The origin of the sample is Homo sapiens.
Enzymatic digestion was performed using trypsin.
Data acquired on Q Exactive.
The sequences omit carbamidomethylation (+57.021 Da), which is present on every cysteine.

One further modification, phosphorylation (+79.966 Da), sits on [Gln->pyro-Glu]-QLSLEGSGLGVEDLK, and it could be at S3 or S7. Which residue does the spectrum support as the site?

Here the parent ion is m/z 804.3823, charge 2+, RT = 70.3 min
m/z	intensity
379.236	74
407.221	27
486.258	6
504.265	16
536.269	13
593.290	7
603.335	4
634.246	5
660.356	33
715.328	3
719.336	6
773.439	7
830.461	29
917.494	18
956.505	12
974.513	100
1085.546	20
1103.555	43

It is on S3, making the peptide [Gln->pyro-Glu]-QLS[Phospho]LEGSGLGVEDLK. Localization to S3 is in line with y9 at 917.494, y10 at 974.513 and y11 at 1103.555; localization to S7 is not.

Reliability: secure, 99%
Fragment annotation: 486.258 (y4-H2O), 504.265 (y4), 536.269 (b5-H3PO4), 593.290 (b6-H3PO4), 603.335 (y5), 634.246 (b5), 660.356 (y6), 773.439 (y7), 830.461 (y8), 917.494 (y9), 956.505 (y10-H2O), 974.513 (y10), 1085.546 (y11-H2O), 1103.555 (y11)